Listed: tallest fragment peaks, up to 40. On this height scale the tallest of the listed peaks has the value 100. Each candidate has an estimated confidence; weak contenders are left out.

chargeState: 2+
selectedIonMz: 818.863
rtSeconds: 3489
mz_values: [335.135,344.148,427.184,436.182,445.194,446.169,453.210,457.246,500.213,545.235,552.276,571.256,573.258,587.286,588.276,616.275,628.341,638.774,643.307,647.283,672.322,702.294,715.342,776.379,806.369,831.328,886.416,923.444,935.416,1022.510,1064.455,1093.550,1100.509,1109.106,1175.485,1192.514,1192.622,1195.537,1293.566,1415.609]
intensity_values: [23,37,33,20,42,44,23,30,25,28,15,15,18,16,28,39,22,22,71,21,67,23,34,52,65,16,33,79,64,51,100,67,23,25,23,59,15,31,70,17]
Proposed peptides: {"DDITQEEYGEFYK": "99%"}
Explained intensity: 47%
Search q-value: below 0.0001
Organism: Homo sapiens
Order not shown by the fragments: D1-I3, G9-E10, F11-K13
Interpreted peaks:
- 344.15: b3
- 427.18: b4-H2O
- 445.19: b4
- 457.25: y3
- 573.26: b5
- 638.77: y10-NH3++
- 643.31: y5
- 647.28: y10++
- 702.29: b6
- 806.37: y6
- 831.33: b7
- 935.42: y7
- 1064.46: y8
- 1175.49: y9-NH3
- 1192.51: y9
- 1293.57: y10

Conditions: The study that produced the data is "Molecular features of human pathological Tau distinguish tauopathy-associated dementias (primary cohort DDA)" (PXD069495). This sample is of Homo sapiens origin. Conditions of this sample: material: cerebral cortex; clinical group: Alzheimer disease; extract: sarkosyl-insoluble fraction. The proteins had been digested by trypsin. Instrument of acquisition: timsTOF Pro.